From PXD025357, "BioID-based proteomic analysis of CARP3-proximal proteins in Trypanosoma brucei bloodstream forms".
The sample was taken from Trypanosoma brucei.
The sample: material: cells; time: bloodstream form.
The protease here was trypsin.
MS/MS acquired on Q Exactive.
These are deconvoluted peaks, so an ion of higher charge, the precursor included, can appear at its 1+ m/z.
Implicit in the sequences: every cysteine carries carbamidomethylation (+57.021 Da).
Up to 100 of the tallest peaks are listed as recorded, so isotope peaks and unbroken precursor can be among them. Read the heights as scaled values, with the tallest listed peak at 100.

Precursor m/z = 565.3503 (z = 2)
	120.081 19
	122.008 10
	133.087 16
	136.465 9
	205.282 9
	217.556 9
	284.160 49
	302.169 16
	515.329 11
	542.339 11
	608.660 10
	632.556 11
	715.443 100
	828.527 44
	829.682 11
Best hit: TSLLSLLLGGR (0.90)
PTMs: none
Elemental formula: C50H92N14O15
Theoretical neutral mass: 1128.6867 Da
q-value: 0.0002
Annotated peaks: 284.160 = b3-H2O, 302.169 = b3, 515.329 = y5, 715.443 = y7, 828.527 = y8